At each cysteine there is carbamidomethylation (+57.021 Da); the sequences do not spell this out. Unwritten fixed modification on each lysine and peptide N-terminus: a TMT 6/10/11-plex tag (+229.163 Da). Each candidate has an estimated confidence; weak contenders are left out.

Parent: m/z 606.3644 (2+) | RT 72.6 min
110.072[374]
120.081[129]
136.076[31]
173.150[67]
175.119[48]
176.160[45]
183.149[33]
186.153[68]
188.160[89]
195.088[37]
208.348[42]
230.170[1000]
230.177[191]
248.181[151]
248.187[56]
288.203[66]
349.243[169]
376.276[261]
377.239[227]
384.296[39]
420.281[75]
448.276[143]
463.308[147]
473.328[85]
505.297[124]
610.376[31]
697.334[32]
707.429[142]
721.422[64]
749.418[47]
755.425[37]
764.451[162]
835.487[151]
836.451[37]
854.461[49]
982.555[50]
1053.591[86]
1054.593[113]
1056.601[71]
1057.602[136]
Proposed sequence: FAGPFSK
Confidence: 99%
Mods: only the fixed ones
Formula: C53[13C]8H92N10[15N]2O13
Precursor mass error: +2.2 ppm
Matched intensity: 59%
Cleavages seen: 6 of 6
Protein match: Neurofibromin (NF1, P21359)
Protein positions: 2714-2720
Protein's organism: Homo sapiens
Assignments:
110.072[374] [none]
120.081[129] [immonium F]
136.076[31] [none]
173.150[67] [none]
175.119[48] [none]
176.160[45] [none]
183.149[33] [none]
186.153[68] [none]
188.160[89] [none]
195.088[37] [none]
208.348[42] [none]
230.170[1000] [cleaved tag]
230.177[191] [none]
248.181[151] [none]
248.187[56] [none]
288.203[66] [none]
349.243[169] [a1]
376.276[261] [y1]
377.239[227] [b1]
384.296[39] [none]
420.281[75] [a2]
448.276[143] [b2]
463.308[147] [y2]
473.328[85] [none]
505.297[124] [b3]
610.376[31] [y3]
697.334[32] [none]
707.429[142] [y4]
721.422[64] [a5]
749.418[47] [b5]
755.425[37] [none]
764.451[162] [y5]
835.487[151] [y6]
836.451[37] [b6]
854.461[49] [none]
982.555[50] [none]
1053.591[86] [none]
1054.593[113] [none]
1056.601[71] [none]
1057.602[136] [none]

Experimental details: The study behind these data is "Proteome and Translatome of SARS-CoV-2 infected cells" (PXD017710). Sampled organism(s): Homo sapiens. Recorded for this sample: run type: fraction series; material: cells; fraction: 8. Digestion was done with trypsin. Fragmentation: HCD; instrument: Q Exactive HF.